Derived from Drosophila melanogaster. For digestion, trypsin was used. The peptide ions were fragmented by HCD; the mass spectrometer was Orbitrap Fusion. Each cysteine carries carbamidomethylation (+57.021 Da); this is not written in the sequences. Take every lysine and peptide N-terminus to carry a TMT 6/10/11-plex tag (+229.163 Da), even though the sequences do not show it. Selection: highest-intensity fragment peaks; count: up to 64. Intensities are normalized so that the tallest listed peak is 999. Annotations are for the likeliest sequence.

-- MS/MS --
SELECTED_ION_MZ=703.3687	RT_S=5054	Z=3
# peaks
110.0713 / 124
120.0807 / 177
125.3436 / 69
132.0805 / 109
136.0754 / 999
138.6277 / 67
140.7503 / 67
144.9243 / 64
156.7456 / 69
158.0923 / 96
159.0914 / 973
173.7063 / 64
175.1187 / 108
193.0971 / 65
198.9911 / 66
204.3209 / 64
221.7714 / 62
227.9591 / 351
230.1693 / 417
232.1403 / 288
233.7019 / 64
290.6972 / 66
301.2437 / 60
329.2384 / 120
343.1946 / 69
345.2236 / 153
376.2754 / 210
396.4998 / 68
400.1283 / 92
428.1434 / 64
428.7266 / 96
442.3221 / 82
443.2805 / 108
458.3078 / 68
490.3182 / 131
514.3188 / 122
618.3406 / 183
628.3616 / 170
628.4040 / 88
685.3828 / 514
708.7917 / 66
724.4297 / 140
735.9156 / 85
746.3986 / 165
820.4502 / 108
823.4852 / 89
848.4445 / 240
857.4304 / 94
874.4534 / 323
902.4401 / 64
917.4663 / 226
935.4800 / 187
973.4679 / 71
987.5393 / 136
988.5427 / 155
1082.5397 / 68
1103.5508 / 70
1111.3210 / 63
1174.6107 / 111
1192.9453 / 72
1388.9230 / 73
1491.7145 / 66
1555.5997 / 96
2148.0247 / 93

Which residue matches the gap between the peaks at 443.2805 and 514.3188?
A gap of 71.0383 fits alanine (A), residue mass 71.0371.

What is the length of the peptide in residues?
16 residues in total.

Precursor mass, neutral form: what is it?
2107.084 Da, which is the difference m/z − 1.00728 multiplied by 3.

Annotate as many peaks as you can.
y1 +R (175.1187), y2 +G (232.1403), y3 +I (345.2236), y4 +L (458.3078), y5 +C (618.3406), y6 +Q (746.3986), y7 +Q (874.4534), y8 +L (987.5393), b1 +V (329.2384), b2 +N (443.2805), b3 +A (514.3188), b4 +N (628.3616), b5 +G (685.3828), b6 +Y (848.4445), b7 +S (935.4800), y1-17 (158.0923), y7-17 (857.4304), b7-18 (917.4663), b8-18 (1103.5508), a1 (301.2437), a6 (820.4502), Y immonium (136.0754), W immonium (159.0914), cleaved tag (230.1693), y8 iso1 (988.5427)

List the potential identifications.
VNANGYSWLQQCLIGR
P(correct): 0.99

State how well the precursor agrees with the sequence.
Expected m/z 703.3685; deviation +0.3 ppm.

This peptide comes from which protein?
GH17623p (CG3364, Q7K332), residues 114 to 129.

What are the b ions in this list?
b1, b2, b3, b4, b5, b6 and b7.

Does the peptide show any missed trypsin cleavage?
Missed cleavages: none.